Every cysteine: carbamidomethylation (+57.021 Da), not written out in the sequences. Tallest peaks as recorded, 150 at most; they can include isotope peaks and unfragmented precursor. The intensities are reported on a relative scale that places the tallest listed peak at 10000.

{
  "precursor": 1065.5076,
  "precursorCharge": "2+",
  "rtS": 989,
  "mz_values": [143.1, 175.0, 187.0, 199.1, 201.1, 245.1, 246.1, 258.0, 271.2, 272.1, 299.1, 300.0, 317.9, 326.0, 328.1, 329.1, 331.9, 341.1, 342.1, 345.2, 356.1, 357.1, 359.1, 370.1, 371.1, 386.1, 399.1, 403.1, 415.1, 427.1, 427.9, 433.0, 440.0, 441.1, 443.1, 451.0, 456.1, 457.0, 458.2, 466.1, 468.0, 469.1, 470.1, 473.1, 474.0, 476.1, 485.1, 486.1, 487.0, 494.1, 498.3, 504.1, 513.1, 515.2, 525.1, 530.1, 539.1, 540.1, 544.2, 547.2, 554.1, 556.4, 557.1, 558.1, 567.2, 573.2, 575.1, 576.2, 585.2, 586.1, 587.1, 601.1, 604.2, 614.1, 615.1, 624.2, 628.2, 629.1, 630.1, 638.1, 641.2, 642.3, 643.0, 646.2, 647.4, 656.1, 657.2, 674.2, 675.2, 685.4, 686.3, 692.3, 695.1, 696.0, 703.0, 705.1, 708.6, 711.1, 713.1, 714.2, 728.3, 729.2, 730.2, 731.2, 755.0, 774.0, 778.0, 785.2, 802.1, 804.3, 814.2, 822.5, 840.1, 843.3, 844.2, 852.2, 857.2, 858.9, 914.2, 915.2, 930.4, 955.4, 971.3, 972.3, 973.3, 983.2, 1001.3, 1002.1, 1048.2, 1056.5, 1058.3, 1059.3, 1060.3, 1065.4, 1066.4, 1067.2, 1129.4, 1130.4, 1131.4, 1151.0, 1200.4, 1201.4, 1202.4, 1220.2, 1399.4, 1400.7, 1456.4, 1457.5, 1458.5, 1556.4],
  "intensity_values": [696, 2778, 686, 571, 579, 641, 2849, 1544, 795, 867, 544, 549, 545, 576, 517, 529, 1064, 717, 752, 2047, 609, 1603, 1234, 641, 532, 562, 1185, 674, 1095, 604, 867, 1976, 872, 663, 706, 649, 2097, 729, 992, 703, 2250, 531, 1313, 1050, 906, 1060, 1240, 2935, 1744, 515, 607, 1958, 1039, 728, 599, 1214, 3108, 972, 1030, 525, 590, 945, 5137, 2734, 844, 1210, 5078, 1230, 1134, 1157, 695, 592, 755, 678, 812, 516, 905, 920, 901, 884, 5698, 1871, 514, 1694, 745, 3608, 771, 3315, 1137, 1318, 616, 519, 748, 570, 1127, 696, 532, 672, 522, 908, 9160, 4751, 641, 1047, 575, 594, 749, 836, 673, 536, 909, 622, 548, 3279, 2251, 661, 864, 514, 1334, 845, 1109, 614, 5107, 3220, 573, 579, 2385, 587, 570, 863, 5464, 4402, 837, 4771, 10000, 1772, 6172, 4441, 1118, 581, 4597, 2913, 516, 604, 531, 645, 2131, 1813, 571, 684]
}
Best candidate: TSEDAAVGAQAASGADSPAQVAR
Confidence: 99%
Alternatives: none
Modifications: none
Elemental formula: C85H140N28O36
Calculated monoisotopic mass: 2128.9985 Da
Matched intensity: 54%
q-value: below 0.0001
Source protein: RNA polymerase II-associated factor 1 homolog (atms, Q9VN55)
Organism: Drosophila melanogaster
Neutral mass: 2129.001 Da
Residues whose order the peaks leave open: T1-E3
Assignments: y1 at 175.0, y2 at 246.1, b3-H2O at 300.0, b3 at 317.9, y3-NH3 at 328.1, y3 at 345.2, b4 at 433.0, y4 at 473.1, a5 at 476.1, b5-H2O at 486.1, b5 at 504.1, y5 at 544.2, b6-H2O at 557.1, b6 at 575.1, b6 13C at 576.2, y6-NH3 at 624.2, y6 at 641.2, y6 13C at 642.3, a7 at 646.2, b7-H2O at 656.1, b7-H2O 13C at 657.2, b7 at 674.2, b7 13C at 675.2, y7-NH3 at 711.1, y7 at 728.3, y7 13C at 729.2, b8 at 731.2, b9 at 802.1, y8 at 843.3, y8 13C at 844.2, y9 at 914.2, y9 13C at 915.2, b10 at 930.4, y10 at 971.3, y10 13C at 972.3, b11-H2O at 983.2, b11 at 1001.3, b11 13C at 1002.1, precursor-H2O^2+ at 1056.5, y11 at 1058.3, y11 13C at 1059.3, y12 at 1129.4, y12 13C at 1130.4, y13 at 1200.4, y13 13C at 1201.4, y16 at 1456.4, y16 13C at 1457.5

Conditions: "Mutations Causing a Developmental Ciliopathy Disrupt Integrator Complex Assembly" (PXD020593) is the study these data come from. Species in the dataset: Drosophila melanogaster and Homo sapiens. Sample conditions: strain: S2. The digestion used trypsin. Instrument = Orbitrap Fusion. Expect fragment mass errors of up to 0.5 m/z.